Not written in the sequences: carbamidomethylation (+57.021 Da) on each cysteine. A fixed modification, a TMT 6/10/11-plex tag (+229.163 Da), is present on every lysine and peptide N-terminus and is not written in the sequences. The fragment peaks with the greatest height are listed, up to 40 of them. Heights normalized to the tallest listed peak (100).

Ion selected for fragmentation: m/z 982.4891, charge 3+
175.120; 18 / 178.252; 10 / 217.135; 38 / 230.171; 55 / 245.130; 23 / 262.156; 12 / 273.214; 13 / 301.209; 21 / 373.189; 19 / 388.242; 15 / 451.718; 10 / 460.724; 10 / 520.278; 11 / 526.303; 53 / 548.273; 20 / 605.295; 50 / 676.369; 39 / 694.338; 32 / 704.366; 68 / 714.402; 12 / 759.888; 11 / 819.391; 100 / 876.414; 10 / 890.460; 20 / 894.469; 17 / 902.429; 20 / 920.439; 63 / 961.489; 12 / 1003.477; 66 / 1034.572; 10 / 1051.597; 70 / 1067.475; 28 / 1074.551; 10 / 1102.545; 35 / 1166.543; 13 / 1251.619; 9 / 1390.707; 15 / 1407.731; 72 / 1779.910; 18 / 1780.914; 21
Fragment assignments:
175.120	y1
217.135	internal PF-CO
230.171	tag ion
245.130	internal PF
273.214	a1
301.209	b1
373.189	internal PFQ
388.242	b2
520.278	a3
526.303	y6++
548.273	b3
605.295	b4
676.369	a5
694.338	y5
704.366	b5
714.402	internal PSGDK
759.888	y11-NH3++
819.391	b6
890.460	y13++
902.429	b7-H2O
920.439	b7
1003.477	b8-CH4SO
1034.572	y6-NH3
1051.597	y6
1067.475	b8
1102.545	b9-CH4SO
1166.543	b9
1390.707	y10-NH3
1407.731	y10
1779.910	y13
1780.914	y13 iso1
Best candidate: ASCGVDTM(ox)VPFQPSGDKPVYCR - 0.99
PTMs: oxidation on M8; Precursor mass error: +5.7 ppm; Share of listed intensity explained: 91%; Bond coverage: 13 of 21; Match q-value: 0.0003; From protein: Uncharacterized protein (Dhaf_0281, B8G0T0); Species: Desulfitobacterium hafniense; Peptide ends: one end was not made by the enzyme; Stretches of unproven order: P10-Q12, P13-D16, P18-C21

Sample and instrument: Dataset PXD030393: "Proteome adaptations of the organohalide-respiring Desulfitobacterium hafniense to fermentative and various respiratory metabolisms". Derived from Desulfitobacterium hafniense DCB-2. Sample details: strain: DCB-2; material: cells; extract: OFF-Gel peptide fraction; fraction: 05. Digestion: trypsin. Instrument: Orbitrap Fusion Lumos, HCD.